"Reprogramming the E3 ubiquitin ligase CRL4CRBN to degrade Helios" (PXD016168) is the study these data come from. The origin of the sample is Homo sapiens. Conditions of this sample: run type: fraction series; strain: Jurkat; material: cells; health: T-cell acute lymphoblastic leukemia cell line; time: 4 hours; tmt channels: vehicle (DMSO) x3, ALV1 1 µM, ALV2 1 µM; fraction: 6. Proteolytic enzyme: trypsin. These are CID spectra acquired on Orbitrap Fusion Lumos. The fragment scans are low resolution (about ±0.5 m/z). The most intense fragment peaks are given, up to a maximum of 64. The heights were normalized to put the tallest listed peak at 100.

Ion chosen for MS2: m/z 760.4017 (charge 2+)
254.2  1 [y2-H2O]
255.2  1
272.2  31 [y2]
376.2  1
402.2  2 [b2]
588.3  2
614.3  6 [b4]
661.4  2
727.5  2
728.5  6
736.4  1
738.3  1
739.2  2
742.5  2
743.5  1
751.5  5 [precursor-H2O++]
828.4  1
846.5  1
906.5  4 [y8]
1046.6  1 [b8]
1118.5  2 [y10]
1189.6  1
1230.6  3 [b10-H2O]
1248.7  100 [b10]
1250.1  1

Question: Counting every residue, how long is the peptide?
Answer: The peptide is 12 residues long.

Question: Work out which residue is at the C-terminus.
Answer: The residue is arginine (R).

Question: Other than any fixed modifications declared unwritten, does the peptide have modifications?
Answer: Yes: a TMT 6/10/11-plex tag on the N-terminus.

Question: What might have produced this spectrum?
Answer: [TMT6plex]-TAPDLTAFSDPR
Est. probability: 0.99

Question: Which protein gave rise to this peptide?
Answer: Runt-related transcription factor 1 (RUNX1, Q01196), residues 296 to 307.

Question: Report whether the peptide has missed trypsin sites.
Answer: There are none.